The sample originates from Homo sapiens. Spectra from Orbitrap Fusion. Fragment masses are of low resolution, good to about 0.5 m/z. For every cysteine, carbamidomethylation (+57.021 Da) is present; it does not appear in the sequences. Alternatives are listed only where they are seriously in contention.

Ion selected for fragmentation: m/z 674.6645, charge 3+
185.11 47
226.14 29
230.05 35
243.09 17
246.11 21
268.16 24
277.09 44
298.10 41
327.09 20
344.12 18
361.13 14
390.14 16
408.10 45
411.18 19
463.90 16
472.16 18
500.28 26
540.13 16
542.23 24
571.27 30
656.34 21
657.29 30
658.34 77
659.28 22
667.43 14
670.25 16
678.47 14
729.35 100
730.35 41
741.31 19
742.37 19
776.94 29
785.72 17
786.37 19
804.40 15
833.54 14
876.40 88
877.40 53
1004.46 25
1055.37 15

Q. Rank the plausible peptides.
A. HCIMQANAEYHQSILAK(+8) (0.99)

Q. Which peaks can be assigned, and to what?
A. 226.14 (y2), 667.43 (y6), 804.40 (y7), 390.14 (y10^3+), 298.10 (b2), 411.18 (b3), 542.23 (b4), 670.25 (b5), 741.31 (b6), 463.90 (b8^2+), 1055.37 (b9), 678.47 (b11^2+), 742.37 (b12^2+), 785.72 (b13^2+), 776.94 (b13-18^2+), 833.54 (b14-18^2+)

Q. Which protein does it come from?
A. Programmed cell death 6-interacting protein (PDCD6IP, Q8WUM4), residues 249 to 265.